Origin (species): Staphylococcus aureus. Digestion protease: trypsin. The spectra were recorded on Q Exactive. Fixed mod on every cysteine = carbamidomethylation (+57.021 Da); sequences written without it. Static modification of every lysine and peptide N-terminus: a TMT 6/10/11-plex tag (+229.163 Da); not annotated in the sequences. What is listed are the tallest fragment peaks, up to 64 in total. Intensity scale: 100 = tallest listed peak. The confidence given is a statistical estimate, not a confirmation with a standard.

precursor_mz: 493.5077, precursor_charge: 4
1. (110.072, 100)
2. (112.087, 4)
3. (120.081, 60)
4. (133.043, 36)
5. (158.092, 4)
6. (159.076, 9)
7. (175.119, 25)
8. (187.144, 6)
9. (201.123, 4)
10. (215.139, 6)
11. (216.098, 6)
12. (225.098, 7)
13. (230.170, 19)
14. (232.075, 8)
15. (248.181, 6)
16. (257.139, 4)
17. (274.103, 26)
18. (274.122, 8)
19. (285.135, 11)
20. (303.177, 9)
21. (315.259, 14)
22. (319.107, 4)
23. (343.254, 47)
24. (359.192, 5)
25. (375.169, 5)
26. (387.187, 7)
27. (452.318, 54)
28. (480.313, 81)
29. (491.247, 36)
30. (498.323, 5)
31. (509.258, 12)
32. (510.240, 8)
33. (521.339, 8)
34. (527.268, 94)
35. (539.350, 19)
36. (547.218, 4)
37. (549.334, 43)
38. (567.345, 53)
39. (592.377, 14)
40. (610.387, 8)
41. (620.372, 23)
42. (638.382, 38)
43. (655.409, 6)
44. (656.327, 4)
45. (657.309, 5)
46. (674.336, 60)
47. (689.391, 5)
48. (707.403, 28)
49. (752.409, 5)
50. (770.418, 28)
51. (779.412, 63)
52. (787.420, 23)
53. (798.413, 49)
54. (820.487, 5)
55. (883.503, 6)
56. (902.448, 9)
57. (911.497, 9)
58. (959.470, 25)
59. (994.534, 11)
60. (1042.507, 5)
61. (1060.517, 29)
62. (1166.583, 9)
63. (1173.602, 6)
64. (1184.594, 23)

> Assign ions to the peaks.
110.072 -> H immonium; 527.268 -> y4; 480.313 -> b2; 120.081 -> F immonium; 674.336 -> y5; 452.318 -> a2; 567.345 -> b3; 798.413 -> b5; 343.254 -> b1; 549.334 -> b3-H2O; 638.382 -> b4; 133.043 -> C(cam) immonium; 1060.517 -> y9; 770.418 -> a5; 274.103 -> internal TGD; 175.119 -> y1; 959.470 -> y8; 787.420 -> y6; 620.372 -> b4-H2O; 1184.594 -> b9; 539.350 -> a3; 230.170 -> tag ion; 315.259 -> a1; 509.258 -> y4-H2O; 994.534 -> b7-H2O; 285.135 -> internal FH; 303.177 -> y2; 1166.583 -> b9-H2O; 902.448 -> y7; 159.076 -> internal SA; 911.497 -> b6; 610.387 -> a4; 510.240 -> y4-NH3; 232.075 -> internal AC; 274.122 -> internal CL; 387.187 -> internal LTGD; 225.098 -> internal HS; 883.503 -> a6; 216.098 -> internal SQ; 1173.602 -> y10; 215.139 -> internal LT; 187.144 -> internal LT-CO; 1042.507 -> y9-H2O; 375.169 -> internal CLT; 657.309 -> y5-NH3; 656.327 -> y5-H2O; 112.087 -> R-NH3 immonium; 319.107 -> internal SAC; 158.092 -> y1-NH3; 257.139 -> internal FH-CO

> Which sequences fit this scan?
LHSACLTGDIFHSQR
Conf.: almost certain, 99%

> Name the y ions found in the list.
y1, y2, y4, y5, y6, y7, y8, y9 and y10.

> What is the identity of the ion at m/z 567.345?
The signal at m/z 567.345 is annotated b3: the first 3 residues (LHS), charge 1+.

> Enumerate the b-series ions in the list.
b1, b2, b3, b4, b5, b6 and b9.

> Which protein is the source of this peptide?
Riboflavin biosynthesis protein RibBA (ribBA, Q99TA0), residues 250 to 264.